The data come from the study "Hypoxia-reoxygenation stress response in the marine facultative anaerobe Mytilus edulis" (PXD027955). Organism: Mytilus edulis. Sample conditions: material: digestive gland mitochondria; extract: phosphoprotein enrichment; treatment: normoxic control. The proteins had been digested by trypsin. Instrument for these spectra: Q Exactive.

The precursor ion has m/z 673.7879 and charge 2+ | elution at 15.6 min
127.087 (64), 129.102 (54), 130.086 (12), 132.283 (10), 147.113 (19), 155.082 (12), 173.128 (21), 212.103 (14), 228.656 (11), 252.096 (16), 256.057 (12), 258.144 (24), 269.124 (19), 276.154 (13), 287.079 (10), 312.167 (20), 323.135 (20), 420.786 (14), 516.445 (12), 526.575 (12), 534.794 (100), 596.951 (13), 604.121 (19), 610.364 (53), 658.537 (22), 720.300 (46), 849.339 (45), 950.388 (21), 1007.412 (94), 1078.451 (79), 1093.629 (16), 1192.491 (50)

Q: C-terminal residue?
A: That is lysine (K).

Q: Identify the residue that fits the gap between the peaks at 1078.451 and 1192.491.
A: The gap comes to 114.040. The residue that fits is asparagine (N), residue mass 114.043.

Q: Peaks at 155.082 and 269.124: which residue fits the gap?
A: The gap amounts to 114.042; the matching residue is asparagine (N) at residue mass 114.043.

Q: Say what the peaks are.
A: {"y1": 147.113, "y2": 276.154, "y6": 720.300, "y7": 849.339, "y8": 950.388, "y9": 1007.412, "y10": 1078.451, "y11": 1192.491, "b2": 155.082, "b3": 269.124, "y1-H2O": 129.102, "y1-NH3": 130.086, "y2-H2O": 258.144, "b3-NH3": 252.096, "b4-NH3": 323.135, "a2": 127.087, "int(PN)": 212.103}

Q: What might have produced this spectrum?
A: GPNAGTEGEEEEK (prob. 99%)

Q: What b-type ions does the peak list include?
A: b2 and b3.

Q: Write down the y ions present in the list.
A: y1, y2, y6, y7, y8, y9, y10 and y11.

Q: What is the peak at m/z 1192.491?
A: The ion observed at m/z 1192.491 is y11. It represents the last 11 residues (NAGTEGEEEEK), charge 1+.

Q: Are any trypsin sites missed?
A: No.